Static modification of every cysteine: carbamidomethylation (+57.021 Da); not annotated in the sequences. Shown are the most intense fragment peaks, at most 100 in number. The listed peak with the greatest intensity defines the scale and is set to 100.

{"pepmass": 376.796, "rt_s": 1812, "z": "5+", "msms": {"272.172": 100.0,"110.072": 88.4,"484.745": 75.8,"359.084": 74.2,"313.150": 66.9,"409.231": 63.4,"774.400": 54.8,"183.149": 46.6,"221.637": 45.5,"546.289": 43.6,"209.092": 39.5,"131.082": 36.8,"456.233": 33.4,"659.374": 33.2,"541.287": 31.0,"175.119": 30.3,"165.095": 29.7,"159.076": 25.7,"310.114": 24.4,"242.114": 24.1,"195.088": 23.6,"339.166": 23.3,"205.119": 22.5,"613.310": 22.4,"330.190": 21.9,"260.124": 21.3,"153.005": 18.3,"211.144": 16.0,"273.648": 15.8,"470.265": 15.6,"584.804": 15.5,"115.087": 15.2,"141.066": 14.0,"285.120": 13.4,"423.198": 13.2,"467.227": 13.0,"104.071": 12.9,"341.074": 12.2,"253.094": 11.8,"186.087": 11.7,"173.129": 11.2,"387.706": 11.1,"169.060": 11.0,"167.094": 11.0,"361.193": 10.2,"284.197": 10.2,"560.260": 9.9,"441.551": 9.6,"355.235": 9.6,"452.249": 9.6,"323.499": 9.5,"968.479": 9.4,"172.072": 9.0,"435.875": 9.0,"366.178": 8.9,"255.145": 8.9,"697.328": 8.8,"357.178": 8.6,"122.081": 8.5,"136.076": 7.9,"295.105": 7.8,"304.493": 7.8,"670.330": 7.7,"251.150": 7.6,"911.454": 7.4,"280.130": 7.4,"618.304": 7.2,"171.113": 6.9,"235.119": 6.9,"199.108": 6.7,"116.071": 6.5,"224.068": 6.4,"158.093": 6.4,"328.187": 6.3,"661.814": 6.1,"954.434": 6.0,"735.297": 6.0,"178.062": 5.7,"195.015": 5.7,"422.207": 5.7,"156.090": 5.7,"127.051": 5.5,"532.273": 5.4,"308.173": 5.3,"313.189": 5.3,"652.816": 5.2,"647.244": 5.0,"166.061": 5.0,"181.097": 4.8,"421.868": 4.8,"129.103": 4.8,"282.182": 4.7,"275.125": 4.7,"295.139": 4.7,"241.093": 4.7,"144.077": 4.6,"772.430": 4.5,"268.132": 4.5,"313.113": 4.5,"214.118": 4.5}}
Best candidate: SATPIANGSLGHDIHHPR 99%
Modified residues: none; Formula: C80H126N28O25; Calculated monoisotopic mass: 1878.9449 Da; Bonds covered: 16 of 17; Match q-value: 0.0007; Precursor neutral mass: 1878.944 Da; Termini: one end was not made by the enzyme; Stretches of unproven order: S1-A2
Peak identities:
* 110.072 = imm. H
* 131.082 = a2+
* 141.066 = b2-H2O+
* 144.077 = internal NG-CO
* 158.093 = y1-NH3+
* 159.076 = b2+
* 167.094 = internal GH-CO
* 171.113 = internal LG
* 172.072 = internal NG
* 175.119 = y1+
* 181.097 = internal TP-H2O
* 183.149 = internal PI-CO
* 186.087 = internal AN
* 195.088 = internal GH
* 199.108 = internal TP
* 205.119 = y3++
* 211.144 = internal PI
* 235.119 = internal HP
* 242.114 = b3-H2O+
* 251.150 = internal IH
* 253.094 = internal HD
* 255.145 = y2-NH3+
* 260.124 = b3+
* 272.172 = y2+
* 273.648 = y4++
* 275.125 = internal HH
* 282.182 = internal PIA
* 304.493 = y7+++
* 308.173 = internal LGH
* 310.114 = internal GHD
* 323.499 = y8+++
* 330.190 = y5++
* 339.166 = b4-H2O+
* 357.178 = b4+
* 361.193 = y9+++
* 366.178 = internal HDI
* 387.706 = y6++
* 409.231 = y3+
* 423.198 = internal LGHD
* 452.249 = b5-H2O+
* 456.233 = y7++
* 470.265 = b5+
* 484.745 = y8++
* 541.287 = y9++
* 546.289 = y4+
* 584.804 = y10++
* 613.310 = y11++
* 659.374 = y5+
* 661.814 = y12-NH3++
* 670.330 = y12++
* 774.400 = y6+
* 911.454 = y7+
* 968.479 = y8+

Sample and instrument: The peptides come from proteins digested with trypsin. These are HCD spectra acquired on Q Exactive.